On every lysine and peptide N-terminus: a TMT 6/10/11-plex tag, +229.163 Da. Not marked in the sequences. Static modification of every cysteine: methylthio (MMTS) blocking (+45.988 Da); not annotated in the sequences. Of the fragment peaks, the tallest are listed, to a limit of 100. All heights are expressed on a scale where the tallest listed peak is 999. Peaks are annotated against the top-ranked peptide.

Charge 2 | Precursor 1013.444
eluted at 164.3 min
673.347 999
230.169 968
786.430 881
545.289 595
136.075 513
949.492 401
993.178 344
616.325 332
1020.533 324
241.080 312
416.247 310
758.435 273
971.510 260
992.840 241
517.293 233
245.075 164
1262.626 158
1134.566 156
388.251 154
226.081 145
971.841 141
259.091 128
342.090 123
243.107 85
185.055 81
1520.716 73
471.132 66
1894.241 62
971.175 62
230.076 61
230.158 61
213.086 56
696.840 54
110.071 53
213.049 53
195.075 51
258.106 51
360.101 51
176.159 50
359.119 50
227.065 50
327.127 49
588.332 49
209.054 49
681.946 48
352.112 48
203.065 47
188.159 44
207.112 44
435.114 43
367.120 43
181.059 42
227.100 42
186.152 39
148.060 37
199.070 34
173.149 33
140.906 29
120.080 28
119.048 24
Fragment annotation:
| m/z | ion |
|---|---|
| 148.060 | y1 +E |
| 416.247 | b1 +W |
| 545.289 | b2 +E |
| 616.325 | b3 +A |
| 673.347 | b4 +G |
| 786.430 | b5 +I |
| 949.492 | b6 +Y |
| 1020.533 | b7 +A |
| 1134.566 | b8 +N |
| 1262.626 | b9 +Q |
| 1520.716 | b11 +EE |
| 245.075 | y2-NH3 |
| 359.119 | y3-H2O |
| 360.101 | y3-NH3 |
| 388.251 | a1 |
| 517.293 | a2 |
| 588.332 | a3 |
| 758.435 | a5 |
| 230.076 | internal-DN |
| 241.080 | internal-EE-H2O |
| 243.107 | internal-NQ |
| 258.106 | internal-QE |
| 259.091 | internal-EE |
| 136.075 | Y immonium |
| 230.169 | whole tag |
Assignment: WEAGIYANQEEEDNE, probability 0.99
Mods: only the fixed ones
Molecular formula: C84[13C]4H125N20[15N]O34
Share of listed intensity explained: 74%
Bond coverage: 11 of 14
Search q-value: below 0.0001
Measured neutral mass: 2024.873 Da
Residues the ladder does not order: E12-N14

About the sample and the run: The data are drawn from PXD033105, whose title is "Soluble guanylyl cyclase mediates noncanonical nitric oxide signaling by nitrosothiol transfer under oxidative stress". Organisms in this study: Mus musculus and Rattus norvegicus. Digestion was done with trypsin. Which instrument? Q Exactive HF.